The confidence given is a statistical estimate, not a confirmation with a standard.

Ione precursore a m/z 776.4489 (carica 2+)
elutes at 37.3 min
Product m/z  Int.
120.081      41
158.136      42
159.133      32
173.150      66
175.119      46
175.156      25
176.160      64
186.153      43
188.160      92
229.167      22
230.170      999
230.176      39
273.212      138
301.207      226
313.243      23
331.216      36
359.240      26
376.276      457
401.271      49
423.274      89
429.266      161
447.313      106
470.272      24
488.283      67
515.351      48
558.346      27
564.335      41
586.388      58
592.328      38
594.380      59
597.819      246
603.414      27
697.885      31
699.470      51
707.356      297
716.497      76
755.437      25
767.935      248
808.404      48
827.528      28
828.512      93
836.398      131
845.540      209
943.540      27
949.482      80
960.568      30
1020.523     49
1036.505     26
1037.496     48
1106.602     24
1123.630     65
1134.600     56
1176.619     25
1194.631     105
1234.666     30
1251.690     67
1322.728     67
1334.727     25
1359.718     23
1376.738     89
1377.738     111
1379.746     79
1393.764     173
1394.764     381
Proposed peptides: {"[+229.1629]-AQYDELARK[+229.1629]": 0.99}
Chemical formula: C63[13C]8H116N16[15N]2O20
Intensity explained: 63%
Backbone bonds with an ion: 8 of 8
Source protein: Keratin, type I cytoskeletal 18 (KRT18, P05783)
Residues: 254-262
Species: Homo sapiens
Measured neutral mass: 1550.883 Da
Ions assigned: [(230.170, "whole tag"), (273.212, "a1"), (301.207, "b1"), (376.276, "y1"), (401.271, "a2"), (423.274, "y5 2+"), (429.266, "b2"), (470.272, "int ELAR"), (515.351, "y2-NH3"), (564.335, "a3"), (586.388, "y3-NH3"), (592.328, "b3"), (603.414, "y3"), (699.470, "y4-NH3"), (707.356, "b4"), (716.497, "y4"), (767.935, "precursor-NH3 2+"), (808.404, "a5"), (827.528, "y5-H2O"), (828.512, "y5-NH3"), (836.398, "b5"), (845.540, "y5"), (943.540, "y6-NH3"), (949.482, "b6"), (960.568, "y6"), (1020.523, "b7"), (1106.602, "y7-NH3"), (1123.630, "y7"), (1176.619, "b8"), (1234.666, "y8-NH3"), (1251.690, "y8")]

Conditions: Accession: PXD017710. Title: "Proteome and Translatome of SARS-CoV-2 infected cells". Sampled organism(s): Homo sapiens. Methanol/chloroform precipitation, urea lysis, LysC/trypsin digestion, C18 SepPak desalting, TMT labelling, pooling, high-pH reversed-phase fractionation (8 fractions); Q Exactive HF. Experimental condition: run type: fraction series; material: cells; fraction: 3. Digest: trypsin. The instrument in this experiment was Q Exactive HF; ions were fragmented by HCD.